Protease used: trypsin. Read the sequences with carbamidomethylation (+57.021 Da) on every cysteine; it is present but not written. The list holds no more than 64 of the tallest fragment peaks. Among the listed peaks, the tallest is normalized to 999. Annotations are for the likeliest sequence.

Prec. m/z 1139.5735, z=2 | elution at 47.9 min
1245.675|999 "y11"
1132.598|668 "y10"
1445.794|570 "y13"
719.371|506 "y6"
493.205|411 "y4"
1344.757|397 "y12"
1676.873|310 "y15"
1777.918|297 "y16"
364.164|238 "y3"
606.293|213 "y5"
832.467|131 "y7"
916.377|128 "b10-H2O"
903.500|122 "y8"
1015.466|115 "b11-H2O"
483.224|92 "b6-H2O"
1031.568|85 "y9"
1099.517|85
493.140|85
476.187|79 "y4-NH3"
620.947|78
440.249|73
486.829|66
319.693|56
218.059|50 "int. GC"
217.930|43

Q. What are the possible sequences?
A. VAGDGTTCATVLTQAILIEGCK (confidence 99%)

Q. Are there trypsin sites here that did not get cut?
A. It has none.

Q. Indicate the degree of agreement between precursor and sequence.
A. -0.9 ppm, based on a calculated m/z of 1139.5745.

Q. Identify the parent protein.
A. Chaperonin CPN60-like 2, mitochondrial (At3g13860, Q93ZM7), residues 114 to 135; the same sequence is also encoded elsewhere (other genes: 3).

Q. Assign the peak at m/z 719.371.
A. It is y6 at m/z 719.371: the last 6 residues (LIEGCK), charge 1+.